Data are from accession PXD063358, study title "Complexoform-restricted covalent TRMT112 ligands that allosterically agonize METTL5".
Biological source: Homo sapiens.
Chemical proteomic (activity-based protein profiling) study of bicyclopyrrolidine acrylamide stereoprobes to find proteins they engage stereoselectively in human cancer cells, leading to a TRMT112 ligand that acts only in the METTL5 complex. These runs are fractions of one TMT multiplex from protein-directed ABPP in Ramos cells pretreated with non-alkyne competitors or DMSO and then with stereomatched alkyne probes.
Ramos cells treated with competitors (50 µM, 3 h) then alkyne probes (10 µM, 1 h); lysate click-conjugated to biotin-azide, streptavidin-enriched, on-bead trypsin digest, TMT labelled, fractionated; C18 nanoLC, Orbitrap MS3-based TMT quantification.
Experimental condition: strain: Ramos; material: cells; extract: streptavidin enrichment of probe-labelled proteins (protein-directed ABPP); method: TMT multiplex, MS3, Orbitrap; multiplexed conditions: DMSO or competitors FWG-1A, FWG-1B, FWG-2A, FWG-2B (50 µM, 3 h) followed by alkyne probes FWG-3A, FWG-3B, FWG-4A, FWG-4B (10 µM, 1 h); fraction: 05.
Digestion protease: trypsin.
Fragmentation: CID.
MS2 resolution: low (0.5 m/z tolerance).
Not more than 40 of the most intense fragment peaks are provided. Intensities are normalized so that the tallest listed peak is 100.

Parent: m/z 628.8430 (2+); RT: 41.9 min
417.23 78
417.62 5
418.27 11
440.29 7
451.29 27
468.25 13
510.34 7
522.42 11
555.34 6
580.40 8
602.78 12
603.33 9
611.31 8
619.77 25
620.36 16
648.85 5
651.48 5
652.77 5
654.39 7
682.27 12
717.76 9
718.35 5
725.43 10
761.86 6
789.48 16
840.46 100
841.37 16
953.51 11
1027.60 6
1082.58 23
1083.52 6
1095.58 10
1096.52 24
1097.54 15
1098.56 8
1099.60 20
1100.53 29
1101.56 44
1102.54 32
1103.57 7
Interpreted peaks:
y3: 417.23
y5: 603.33
y7: 789.48
b1: 468.25
b2: 555.34
b3: 654.39
b4: 725.43
b5: 840.46
b6: 953.51
b7: 1082.58
a1: 440.29
precursor-H2O^2: 619.77
b5 isotope: 841.37
b7 isotope: 1083.52
Candidate: [+304.2071]-YSVADIER
ID confidence: very high, 99%
Molecular formula: C49[13C]7H90N12[15N]2O18
Theoretical neutral mass: 1255.6733 Da
Bonds covered: 7 of 7
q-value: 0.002
Neutral mass: 1255.671 Da
Residues whose order the peaks leave open: none